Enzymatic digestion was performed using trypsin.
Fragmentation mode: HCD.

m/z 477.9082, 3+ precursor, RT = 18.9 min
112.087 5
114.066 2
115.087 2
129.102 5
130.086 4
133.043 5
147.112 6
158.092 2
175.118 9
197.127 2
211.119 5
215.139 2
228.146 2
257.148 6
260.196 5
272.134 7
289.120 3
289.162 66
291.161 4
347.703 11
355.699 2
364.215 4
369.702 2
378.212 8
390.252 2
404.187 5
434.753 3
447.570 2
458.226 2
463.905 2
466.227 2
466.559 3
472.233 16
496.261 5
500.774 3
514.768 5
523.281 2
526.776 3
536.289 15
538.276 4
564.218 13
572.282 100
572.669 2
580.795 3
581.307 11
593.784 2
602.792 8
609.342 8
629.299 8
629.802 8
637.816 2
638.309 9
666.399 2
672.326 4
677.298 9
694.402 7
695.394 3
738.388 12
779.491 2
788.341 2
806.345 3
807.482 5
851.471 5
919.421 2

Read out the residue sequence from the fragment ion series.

Precursor m/z 477.9082 at 3+ works out to 1430.703 Da neutral mass.

The y ladder begins at 19.018 (water plus a proton) and is read from the C-terminus:
y1 175.118: +156.100 = R
y2 289.162: +114.044 = N
y3 404.187: +115.025 = D
y4 564.218: +160.031 = C(+57.02)
y5 677.298: +113.080 = L/I
y6 806.345: +129.047 = E
y7 919.421: +113.076 = L/I
Delta (MH+ - last y): 512.29 = a gap, left open

From these steps alone: {512.29}LELC(cam)DNR. Any L could be I.

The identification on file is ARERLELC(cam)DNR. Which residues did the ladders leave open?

The gap of 512.29 is ARER, calculated 512.282.
Peptide mass: 1430.705 Da (calculated).

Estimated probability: 0.99
Fragment annotation: [(572.282, "b9^2"), (289.162, "y2"), (472.233, "p-17^3"), (564.218, "y4"), (738.388, "b6-17"), (677.298, "y5"), (175.118, "y1"), (629.802, "b10^2 13C"), (602.792, "y9^2"), (378.212, "b6^2"), (609.342, "b5-17"), (629.299, "b10^2"), (272.134, "y2-17"), (257.148, "b4^2"), (133.043, "Imm-C(cam)"), (211.119, "b2-17"), (496.261, "b4-17"), (404.187, "y3"), (112.087, "Imm-R-17"), (851.471, "b7-17"), (514.768, "b8^2"), (672.326, "y10-17^2"), (434.753, "b7^2"), (806.345, "y6"), (919.421, "y7"), (788.341, "y6-18"), (593.784, "y9-18^2"), (228.146, "b2"), (369.702, "b6-17^2"), (158.092, "y1-17")]